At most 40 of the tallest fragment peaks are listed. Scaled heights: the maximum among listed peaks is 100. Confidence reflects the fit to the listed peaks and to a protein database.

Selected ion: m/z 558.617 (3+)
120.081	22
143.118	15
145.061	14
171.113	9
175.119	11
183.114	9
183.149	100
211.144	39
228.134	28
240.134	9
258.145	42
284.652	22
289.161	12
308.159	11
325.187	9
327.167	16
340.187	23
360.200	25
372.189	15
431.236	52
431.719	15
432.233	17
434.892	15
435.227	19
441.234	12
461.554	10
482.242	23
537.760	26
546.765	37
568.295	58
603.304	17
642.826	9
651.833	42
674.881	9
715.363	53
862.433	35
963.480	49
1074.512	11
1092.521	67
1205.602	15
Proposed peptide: SGLNPIETFFHAAGGR
Chance of being right: 0.99
Runners-up: n/a
Modifications: none
Molecular formula: C75H112N22O22
Matched intensity: 90%
Bond coverage: 13 of 15
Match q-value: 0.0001
Neutral mass: 1672.829 Da
Residues the ladder does not order: S1-G2
Labelled peaks: 175.119 -> y1, 289.161 -> y3, 360.200 -> y4, 431.236 -> y5, 568.295 -> y6, 284.652 -> y6^2+, 715.363 -> y7, 862.433 -> y8, 431.719 -> y8^2+, 963.480 -> y9, 482.242 -> y9^2+, 1092.521 -> y10, 546.765 -> y10^2+, 1205.602 -> y11, 603.304 -> y11^2+, 651.833 -> y12^2+, 145.061 -> b2, 258.145 -> b3, 372.189 -> b4, 1074.512 -> y10-H2O, 537.760 -> y10-H2O^2+, 642.826 -> y12-H2O^2+, 240.134 -> b3-H2O, 143.118 -> int(GL-CO), 171.113 -> int(GL), 183.149 -> int(PI-CO), 211.144 -> int(PI), 228.134 -> int(LN), 325.187 -> int(LNP), 340.187 -> int(PIE), 441.234 -> int(PIET), 120.081 -> immonium F

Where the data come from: The sample: organism: Metallosphaera javensis; material: whole cells; treatment: none (host monoculture). Cleaved with trypsin. Data were collected with HCD fragmentation on Orbitrap Exploris 480.